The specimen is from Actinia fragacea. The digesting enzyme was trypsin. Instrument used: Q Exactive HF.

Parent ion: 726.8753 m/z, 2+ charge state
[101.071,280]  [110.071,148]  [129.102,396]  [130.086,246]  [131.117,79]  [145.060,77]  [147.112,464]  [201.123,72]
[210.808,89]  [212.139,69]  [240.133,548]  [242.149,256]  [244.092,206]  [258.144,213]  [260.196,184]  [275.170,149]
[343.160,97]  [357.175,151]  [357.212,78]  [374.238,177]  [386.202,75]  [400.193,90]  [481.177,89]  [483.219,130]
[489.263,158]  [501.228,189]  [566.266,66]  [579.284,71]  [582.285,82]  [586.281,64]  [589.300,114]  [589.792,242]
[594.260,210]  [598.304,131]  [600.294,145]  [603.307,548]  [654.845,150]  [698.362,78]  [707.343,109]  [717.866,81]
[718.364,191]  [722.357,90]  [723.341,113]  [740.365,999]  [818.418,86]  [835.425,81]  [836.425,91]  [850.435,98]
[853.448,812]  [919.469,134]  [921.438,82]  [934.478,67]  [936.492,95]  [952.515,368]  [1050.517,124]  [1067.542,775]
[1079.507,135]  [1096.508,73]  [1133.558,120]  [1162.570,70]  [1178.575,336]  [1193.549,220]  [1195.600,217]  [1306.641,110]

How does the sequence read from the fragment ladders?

The precursor ion (m/z 726.8753, charge 2+) has a neutral mass of 1451.736 Da.

Reading the y ions from the C-terminus, with water plus a proton (19.018) as the start:
y1 147.112: +128.094 = K
y2 260.196: +113.084 = L/I
y3 374.238: +114.042 = N
y4 489.263: +115.025 = D
y5 603.307: +114.044 = N
y6 740.365: +137.058 = H
y7 853.448: +113.083 = L/I
y8 952.515: +99.067 = V
y9 1067.542: +115.027 = D
y10 1195.600: +128.058 = Q
Gap between the last y ion and the whole peptide (MH+): 257.14 = a mass that would fit E + K, or R + T

The b series is read from the N-terminus and starts from a proton (1.007):
b2 145.060: +144.053 = a mass that would fit G + S
b3 258.144: +113.084 = L/I
b4 386.202: +128.058 = Q
b5 501.228: +115.026 = D
b6 600.294: +99.066 = V
b8 850.435: +250.141 = a mass that would fit H + L/I
b10 1079.507: +229.072 = a mass that would fit D + N
b11 1193.549: +114.042 = N
b12 1306.641: +113.092 = L/I
Remaining mass between the last b ion and MH+ - H2O: 128.09 = K

The steps fix [144.053]LQDVLHNDNLK, where a mass stands for residues that they leave open. Each L may be isoleucine.

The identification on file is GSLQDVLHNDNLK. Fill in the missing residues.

144.053 = GS (calculated 144.053)
Its calculated mass is 1451.737 Da, and the precursor gives 1451.736.

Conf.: secure, 99%
Fragment assignments: 101.071 Q immonium, 110.071 H immonium, 129.102 y1-H2O, 130.086 y1-NH3, 145.060 b2, 147.112 y1, 201.123 internal SL, 240.133 b3-H2O, 242.149 internal LQ, 244.092 internal QD, 258.144 b3, 260.196 y2, 343.160 internal QDV, 357.175 internal LQD, 357.212 y3-NH3, 374.238 y3, 386.202 b4, 481.177 internal HNDN, 483.219 b5-H2O, 489.263 y4, 501.228 b5, 582.285 b6-H2O, 586.281 y5-NH3, 589.300 y10-H2O^2, 589.792 y10-NH3^2, 598.304 y10^2, 600.294 b6, 603.307 y5, 654.845 y11^2, 698.362 y12^2, 717.866 parent-H2O^2, 718.364 parent-NH3^2, 722.357 y6-H2O, 723.341 y6-NH3, 740.365 y6, 836.425 y7-NH3, 850.435 b8, 853.448 y7, 952.515 y8, 1050.517 y9-NH3, 1067.542 y9, 1079.507 b10, 1178.575 y10-NH3, 1193.549 b11, 1195.600 y10, 1306.641 b12